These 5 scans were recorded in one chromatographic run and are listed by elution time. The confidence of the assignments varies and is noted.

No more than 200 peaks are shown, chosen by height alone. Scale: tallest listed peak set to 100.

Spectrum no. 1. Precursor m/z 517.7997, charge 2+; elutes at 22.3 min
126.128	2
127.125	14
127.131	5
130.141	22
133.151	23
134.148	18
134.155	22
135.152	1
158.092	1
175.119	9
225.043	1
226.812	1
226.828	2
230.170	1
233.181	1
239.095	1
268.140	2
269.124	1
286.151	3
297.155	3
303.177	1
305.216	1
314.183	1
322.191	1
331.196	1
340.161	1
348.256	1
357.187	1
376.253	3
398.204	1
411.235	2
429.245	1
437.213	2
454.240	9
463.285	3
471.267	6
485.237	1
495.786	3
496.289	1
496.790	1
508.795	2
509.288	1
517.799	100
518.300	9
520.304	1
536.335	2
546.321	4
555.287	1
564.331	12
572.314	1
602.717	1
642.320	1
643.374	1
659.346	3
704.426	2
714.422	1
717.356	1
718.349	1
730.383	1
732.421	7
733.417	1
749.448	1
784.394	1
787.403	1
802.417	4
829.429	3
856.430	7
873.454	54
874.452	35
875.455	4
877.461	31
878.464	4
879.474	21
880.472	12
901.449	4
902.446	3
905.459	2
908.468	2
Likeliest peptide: [TMTpro]-ASTPAQR 0.80
Fragment annotation: tag reporter 126.128, tag reporter 127.125, tag reporter 127.131, tag reporter 130.141, tag reporter 133.151, tag reporter 134.148, tag reporter 134.155, tag reporter 135.152, y1-NH3 158.092, y1 175.119, y2-NH3 286.151, int. PAQ 297.155, y2 303.177, cleaved tag 305.216, a1 348.256, y3-NH3 357.187, b1 376.253, int. TPAQ 398.204, y4-NH3 454.240, b2 463.285, y4 471.267, parent-H2O^2+ 508.795, parent-NH3^2+ 509.288, parent^2+ 517.799, parent^2+ isotope 518.300, a3 536.335, b3-H2O 546.321, y5-NH3 555.287, b3 564.331, y5 572.314, y6-NH3 642.320, b4-H2O 643.374, y6 659.346, a5 704.426, b5 732.421

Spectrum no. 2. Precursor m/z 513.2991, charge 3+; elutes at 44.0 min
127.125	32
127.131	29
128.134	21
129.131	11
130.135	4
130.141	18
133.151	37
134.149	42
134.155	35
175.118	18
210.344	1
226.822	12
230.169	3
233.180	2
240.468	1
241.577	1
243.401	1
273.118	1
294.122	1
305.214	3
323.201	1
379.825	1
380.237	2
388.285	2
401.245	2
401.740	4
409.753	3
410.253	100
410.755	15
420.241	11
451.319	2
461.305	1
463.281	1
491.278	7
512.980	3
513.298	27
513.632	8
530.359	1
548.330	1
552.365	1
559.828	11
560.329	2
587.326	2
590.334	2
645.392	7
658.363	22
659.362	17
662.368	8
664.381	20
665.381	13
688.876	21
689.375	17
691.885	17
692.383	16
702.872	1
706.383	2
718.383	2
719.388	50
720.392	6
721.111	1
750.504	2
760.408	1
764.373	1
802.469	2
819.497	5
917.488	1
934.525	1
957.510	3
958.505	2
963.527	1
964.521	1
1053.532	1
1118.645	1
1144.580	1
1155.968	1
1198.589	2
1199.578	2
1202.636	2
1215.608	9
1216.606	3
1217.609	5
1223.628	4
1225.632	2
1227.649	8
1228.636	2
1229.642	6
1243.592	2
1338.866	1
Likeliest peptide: [TMTpro]-DALDPK[TMTpro]DR 0.65
Fragment annotation: tag reporter 127.125, tag reporter 127.131, tag reporter 128.134, tag reporter 129.131, tag reporter 130.135, tag reporter 130.141, tag reporter 133.151, tag reporter 134.149, tag reporter 134.155, y1 175.118, y2-NH3 273.118, cleaved tag 305.214, y4-H2O^2+ 401.245, y4-NH3^2+ 401.740, y4^2+ 410.253, y4^2+ isotope 410.755, b1 420.241, a2 463.281, b2 491.278, parent^3+ 513.298, parent^3+ isotope 513.632, int. PK[TMTpro] 530.359, y7^2+ 559.828, y7^2+ isotope 560.329, int. DPK[TMTpro] 645.392, b4 719.388, b4 isotope 720.392, y4-NH3 802.469, y4 819.497, y5 934.525, y7 1118.645

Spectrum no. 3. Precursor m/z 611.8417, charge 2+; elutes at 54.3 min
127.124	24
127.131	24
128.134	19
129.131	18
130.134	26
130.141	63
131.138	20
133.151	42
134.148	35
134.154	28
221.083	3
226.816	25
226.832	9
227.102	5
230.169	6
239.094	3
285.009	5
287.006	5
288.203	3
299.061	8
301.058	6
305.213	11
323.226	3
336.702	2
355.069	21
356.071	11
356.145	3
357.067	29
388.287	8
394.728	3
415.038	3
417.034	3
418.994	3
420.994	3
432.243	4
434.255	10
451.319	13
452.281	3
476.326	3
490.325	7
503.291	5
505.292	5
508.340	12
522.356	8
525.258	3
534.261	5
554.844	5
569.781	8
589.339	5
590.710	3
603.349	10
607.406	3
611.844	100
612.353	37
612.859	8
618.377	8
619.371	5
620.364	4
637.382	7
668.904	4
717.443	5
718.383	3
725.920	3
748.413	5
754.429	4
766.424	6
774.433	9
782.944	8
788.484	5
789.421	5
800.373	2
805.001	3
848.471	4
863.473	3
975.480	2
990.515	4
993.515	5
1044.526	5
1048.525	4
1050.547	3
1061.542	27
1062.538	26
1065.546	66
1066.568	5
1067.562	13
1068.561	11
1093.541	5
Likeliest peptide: [TMTpro]-EAIVAMER 0.65
Fragment annotation: tag reporter 127.124, tag reporter 127.131, tag reporter 128.134, tag reporter 129.131, tag reporter 130.134, tag reporter 130.141, tag reporter 131.138, tag reporter 133.151, tag reporter 134.148, tag reporter 134.154, cleaved tag 305.213, b1 434.255, b2 505.292, parent^2+ 611.844, b3 618.377, b4 717.443, y6 718.383, b5 788.484, y7 789.421

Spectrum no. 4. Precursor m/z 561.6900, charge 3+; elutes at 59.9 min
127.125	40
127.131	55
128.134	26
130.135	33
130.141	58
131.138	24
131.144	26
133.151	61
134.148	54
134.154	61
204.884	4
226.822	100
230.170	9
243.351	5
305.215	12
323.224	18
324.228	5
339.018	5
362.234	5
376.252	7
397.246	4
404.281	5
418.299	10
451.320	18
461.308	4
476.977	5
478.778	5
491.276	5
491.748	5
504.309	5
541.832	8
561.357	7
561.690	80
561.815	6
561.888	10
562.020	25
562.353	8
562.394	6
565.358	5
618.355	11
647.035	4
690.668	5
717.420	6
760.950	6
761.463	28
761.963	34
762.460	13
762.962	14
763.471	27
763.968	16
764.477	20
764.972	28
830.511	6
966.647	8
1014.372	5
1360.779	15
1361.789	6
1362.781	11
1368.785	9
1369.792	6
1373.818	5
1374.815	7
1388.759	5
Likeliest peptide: [TMTpro]-AQNVIVFK[TMTpro]R 0.80
Fragment annotation: tag reporter 127.125, tag reporter 127.131, tag reporter 128.134, tag reporter 130.135, tag reporter 130.141, tag reporter 131.138, tag reporter 131.144, tag reporter 133.151, tag reporter 134.148, tag reporter 134.154, cleaved tag 305.215, b1 376.252, b2 504.309, parent^3+ 561.690, parent^3+ isotope 562.020, parent^3+ 2nd isotope 562.353, b3 618.355, b4 717.420, b5 830.511, y5 966.647

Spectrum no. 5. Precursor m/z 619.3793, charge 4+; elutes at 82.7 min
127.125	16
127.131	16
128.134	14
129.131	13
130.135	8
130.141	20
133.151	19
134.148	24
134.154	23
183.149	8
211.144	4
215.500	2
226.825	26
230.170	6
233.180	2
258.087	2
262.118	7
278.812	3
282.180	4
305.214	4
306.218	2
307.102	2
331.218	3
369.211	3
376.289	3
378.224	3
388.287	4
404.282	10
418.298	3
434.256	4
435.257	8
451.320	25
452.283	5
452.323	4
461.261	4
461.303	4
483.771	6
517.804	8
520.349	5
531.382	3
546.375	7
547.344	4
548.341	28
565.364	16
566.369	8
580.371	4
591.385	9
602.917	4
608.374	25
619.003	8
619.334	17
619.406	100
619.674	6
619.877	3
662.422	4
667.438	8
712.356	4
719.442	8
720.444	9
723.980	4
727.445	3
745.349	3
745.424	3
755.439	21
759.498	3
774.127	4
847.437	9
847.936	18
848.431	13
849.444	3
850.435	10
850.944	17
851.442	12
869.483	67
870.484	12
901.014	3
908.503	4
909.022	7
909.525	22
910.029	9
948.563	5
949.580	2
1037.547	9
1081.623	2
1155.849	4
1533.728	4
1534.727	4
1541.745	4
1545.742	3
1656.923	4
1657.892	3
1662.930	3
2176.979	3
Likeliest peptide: [TMTpro]-K[TMTpro]ILQIELAVLPDSDRR 0.85
Matched intensity: 21%
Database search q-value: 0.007
Fragment annotation: tag reporter 127.125, tag reporter 127.131, tag reporter 128.134, tag reporter 129.131, tag reporter 130.135, tag reporter 130.141, tag reporter 133.151, tag reporter 134.148, tag reporter 134.154, cleaved tag 305.214, y2 331.218, b4^2+ 546.375, b5^2+ 602.917, b6^2+ 667.438, b7^2+ 723.980, b8^2+ 759.498

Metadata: Peptides were generated by digestion with trypsin. Measurements were performed with Orbitrap Fusion Lumos as the instrument.